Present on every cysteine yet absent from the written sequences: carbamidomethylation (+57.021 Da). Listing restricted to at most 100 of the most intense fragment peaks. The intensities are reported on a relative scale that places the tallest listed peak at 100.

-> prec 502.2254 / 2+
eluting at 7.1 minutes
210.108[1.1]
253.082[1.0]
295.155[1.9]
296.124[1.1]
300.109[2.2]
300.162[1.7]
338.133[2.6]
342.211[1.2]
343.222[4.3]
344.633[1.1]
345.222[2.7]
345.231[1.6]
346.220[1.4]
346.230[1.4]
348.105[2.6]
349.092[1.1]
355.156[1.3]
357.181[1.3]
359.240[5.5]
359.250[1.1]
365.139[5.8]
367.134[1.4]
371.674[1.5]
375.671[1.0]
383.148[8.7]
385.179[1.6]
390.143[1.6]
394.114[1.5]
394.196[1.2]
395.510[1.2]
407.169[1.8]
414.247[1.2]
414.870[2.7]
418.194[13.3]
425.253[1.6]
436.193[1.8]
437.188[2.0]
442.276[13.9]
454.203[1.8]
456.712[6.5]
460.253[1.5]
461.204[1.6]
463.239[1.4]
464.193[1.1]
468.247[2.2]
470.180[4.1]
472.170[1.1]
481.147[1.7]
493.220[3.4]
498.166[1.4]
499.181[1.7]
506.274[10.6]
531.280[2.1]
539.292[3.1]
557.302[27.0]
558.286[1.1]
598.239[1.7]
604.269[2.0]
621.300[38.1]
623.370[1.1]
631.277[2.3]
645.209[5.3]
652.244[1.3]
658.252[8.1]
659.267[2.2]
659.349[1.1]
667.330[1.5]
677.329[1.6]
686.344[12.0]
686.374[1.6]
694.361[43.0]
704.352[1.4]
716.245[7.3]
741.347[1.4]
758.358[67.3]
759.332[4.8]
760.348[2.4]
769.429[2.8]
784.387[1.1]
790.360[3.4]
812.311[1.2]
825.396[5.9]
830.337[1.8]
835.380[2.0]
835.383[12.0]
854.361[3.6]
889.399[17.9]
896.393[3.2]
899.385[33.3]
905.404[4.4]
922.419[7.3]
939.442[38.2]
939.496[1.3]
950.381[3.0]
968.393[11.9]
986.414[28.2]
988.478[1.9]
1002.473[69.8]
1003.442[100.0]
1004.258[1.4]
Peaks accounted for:
* 359.240 = y3
* 506.274 = y4
* 621.300 = y5
* 758.358 = y6
* 889.399 = y7
* 383.148 = b3
* 645.209 = b5
* 716.245 = b6
* 342.211 = y3-17
* 442.276 = y4-64
* 557.302 = y5-64
* 604.269 = y5-17
* 694.361 = y6-64
* 825.396 = y7-64
* 436.193 = y7-18^2+
* 365.139 = b3-18
* 481.147 = b4-17
* 652.244 = b6-64
* 812.311 = b7-17
* 355.156 = a3
* 493.220 = p-18^2+
* 1003.442 = p
Candidate: NMHDM[+15.9949]ALR (very strong, 99%)
Modifications: oxidation on M5
Theoretical neutral mass: 1002.4375 Da
Mass error: -1.3 ppm
Matched intensity: 50%
Backbone bonds with an ion: 6 of 7
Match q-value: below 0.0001
From protein: Tetratricopeptide repeat protein (Amuc_1443, B2UKZ2)
Location: 390-397
Residues the ladder does not order: L7-R8

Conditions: organism=Akkermansia muciniphila ATCC BAA-835. Recorded for this sample: strain: ATCC BAA-835; treatment: monoculture; medium: BHI base medium; material: cell pellet; time: 24 h. Protein digestion was performed with trypsin. Mass spectrometer: timsTOF Pro.